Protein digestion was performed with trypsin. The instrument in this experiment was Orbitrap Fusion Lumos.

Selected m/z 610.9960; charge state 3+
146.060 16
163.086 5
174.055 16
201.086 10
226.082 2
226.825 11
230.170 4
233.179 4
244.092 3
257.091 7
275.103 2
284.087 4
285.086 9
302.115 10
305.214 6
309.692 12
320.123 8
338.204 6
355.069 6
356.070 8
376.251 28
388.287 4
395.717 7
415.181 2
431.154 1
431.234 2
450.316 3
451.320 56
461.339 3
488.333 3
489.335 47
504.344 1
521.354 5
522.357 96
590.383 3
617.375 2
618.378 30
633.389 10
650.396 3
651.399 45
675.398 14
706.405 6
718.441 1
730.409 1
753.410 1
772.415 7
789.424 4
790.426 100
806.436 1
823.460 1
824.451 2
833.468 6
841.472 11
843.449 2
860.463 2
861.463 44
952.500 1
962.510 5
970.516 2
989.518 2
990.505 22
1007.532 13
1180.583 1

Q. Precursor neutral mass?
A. The m/z less the proton mass (1.00728), all multiplied by 3, is 1829.966 Da.

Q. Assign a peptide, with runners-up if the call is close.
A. [TMTpro]-ALEGDAEW[Trp->Kynurenin]EAK[TMTpro] (0.90)

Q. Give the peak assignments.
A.
  790.43 b5
  522.36 y2
  451.32 y1
  489.34 b2
  651.40 y3
  861.46 b6
  618.38 b3
  376.25 b1
  990.51 b7
  675.40 b4
  841.47 y4
  201.09 internal AE
  302.12 internal EW[Trp->Kynurenin]-H2O
  633.39 y3-H2O
  320.12 internal EW[Trp->Kynurenin]
  772.42 b5-H2O
  833.47 a6
  305.21 tag ion
  962.51 a7
  461.34 a2
  244.09 internal GDA
  590.38 a3
  843.45 b6-H2O
  824.45 y4-NH3
  415.18 internal LEGD
  970.52 y5
  1180.58 b8
  823.46 y4-H2O
  952.50 y5-H2O
  504.34 y2-H2O

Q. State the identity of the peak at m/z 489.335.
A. mz=489.335; ion=b2; description=the first 2 residues (AL), charge 1+

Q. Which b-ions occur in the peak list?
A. b1, b2, b3, b4, b5, b6, b7 and b8.